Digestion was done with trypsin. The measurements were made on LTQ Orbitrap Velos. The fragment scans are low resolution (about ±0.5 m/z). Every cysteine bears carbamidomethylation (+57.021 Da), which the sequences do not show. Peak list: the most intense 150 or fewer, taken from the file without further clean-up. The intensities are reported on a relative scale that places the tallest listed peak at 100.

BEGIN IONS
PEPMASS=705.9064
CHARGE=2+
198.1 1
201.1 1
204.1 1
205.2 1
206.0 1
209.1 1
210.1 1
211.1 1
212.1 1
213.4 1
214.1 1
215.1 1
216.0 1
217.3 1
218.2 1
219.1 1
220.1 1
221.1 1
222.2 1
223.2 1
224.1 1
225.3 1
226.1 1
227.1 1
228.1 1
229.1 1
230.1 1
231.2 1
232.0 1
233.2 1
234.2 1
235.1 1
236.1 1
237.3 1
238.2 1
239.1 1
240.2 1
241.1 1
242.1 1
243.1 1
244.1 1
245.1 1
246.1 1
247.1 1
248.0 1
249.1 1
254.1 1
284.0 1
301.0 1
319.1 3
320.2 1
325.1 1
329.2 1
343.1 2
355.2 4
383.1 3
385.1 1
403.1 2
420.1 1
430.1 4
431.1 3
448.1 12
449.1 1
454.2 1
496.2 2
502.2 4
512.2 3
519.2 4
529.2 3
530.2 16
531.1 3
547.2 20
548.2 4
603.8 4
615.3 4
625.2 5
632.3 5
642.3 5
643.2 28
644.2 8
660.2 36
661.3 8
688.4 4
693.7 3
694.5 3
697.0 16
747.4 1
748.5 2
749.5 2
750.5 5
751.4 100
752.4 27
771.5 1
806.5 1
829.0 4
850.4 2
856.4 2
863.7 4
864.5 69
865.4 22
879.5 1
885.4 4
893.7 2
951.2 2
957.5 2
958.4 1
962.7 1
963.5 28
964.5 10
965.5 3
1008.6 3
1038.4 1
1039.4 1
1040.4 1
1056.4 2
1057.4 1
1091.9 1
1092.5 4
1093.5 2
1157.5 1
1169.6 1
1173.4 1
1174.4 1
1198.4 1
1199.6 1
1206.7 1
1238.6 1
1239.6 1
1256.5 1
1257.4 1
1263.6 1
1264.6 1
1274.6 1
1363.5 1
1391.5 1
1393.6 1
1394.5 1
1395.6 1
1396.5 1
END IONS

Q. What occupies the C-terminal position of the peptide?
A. K, lysine.

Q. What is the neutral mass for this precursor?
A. The m/z less the proton mass (1.00728), all multiplied by 2, is 1409.798 Da.

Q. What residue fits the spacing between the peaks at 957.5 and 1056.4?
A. Observed difference: 98.9. Matching residue: valine (V). Residue mass: 99.1.

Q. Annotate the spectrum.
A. 355.2 y3, 751.4 y7, 864.5 y8, 963.5 y9, 1092.5 y10, 603.8 y11++, 319.1 b3, 448.1 b4, 547.2 b5, 660.2 b6, 856.4 b8, 957.5 b9, 1056.4 b10, 430.1 b4-H2O, 529.2 b5-H2O, 530.2 b5-NH3, 642.3 b6-H2O, 643.2 b6-NH3, 519.2 a5, 697.0 parent-H2O++, 449.1 b4 13C, 531.1 b5-NH3 13C, 548.2 b5 13C, 644.2 b6-NH3 13C, 661.3 b6 13C, 752.4 y7 13C, 865.4 y8 13C, 958.4 b9 13C, 964.5 y9 13C, 1057.4 b10 13C, 1093.5 y10 13C

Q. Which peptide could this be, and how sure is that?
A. FGNEVIPVTVTVK[Label:13C(6)15N(2)] [almost certain]

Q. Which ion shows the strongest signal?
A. m/z 751.4 = y7; the last 7 residues (PVTVTVK), charge 1+.

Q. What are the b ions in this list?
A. b3, b4, b5, b6, b8, b9 and b10.